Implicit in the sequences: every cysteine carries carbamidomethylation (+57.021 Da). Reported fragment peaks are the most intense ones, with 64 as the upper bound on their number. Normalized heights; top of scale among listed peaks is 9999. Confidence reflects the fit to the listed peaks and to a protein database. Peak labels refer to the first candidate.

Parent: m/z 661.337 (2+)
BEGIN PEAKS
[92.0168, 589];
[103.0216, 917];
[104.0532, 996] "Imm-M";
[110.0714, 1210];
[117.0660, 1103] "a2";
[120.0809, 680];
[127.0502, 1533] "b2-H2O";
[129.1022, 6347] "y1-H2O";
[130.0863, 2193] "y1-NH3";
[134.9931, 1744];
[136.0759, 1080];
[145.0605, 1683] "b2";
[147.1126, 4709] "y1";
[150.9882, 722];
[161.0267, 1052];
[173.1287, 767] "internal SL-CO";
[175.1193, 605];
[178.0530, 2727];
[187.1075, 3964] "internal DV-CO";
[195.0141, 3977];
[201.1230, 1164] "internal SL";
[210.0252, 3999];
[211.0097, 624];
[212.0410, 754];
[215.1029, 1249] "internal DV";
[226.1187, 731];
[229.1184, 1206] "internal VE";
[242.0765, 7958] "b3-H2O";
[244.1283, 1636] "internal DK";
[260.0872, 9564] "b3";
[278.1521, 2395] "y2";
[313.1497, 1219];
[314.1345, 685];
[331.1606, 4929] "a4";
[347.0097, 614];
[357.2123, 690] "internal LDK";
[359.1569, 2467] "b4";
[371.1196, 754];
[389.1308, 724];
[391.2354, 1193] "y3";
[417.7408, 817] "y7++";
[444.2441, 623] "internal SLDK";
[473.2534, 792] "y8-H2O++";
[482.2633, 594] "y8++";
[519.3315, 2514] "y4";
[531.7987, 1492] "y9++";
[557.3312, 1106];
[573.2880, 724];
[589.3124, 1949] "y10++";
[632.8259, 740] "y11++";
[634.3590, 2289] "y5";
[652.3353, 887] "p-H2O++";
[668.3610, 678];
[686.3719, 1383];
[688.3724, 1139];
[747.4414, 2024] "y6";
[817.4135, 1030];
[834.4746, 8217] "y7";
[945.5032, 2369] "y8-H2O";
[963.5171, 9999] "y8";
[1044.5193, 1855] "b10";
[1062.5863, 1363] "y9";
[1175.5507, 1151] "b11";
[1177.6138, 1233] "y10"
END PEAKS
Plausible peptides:
- GSDVESLDKLMK	99%
Monoisotopic mass: 1320.6595 Da
Explained intensity: 76%
Bond coverage: 11 of 11
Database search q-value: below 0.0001
Protein: ATP-dependent zinc metalloprotease YME1L1 (YME1L1, Q96TA2)
Residues: 245-256
Order not shown by the fragments: none

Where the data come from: The study's record names Homo sapiens and Mus musculus. The protein sample was treated with trypsin for digestion. Instrument | Q Exactive.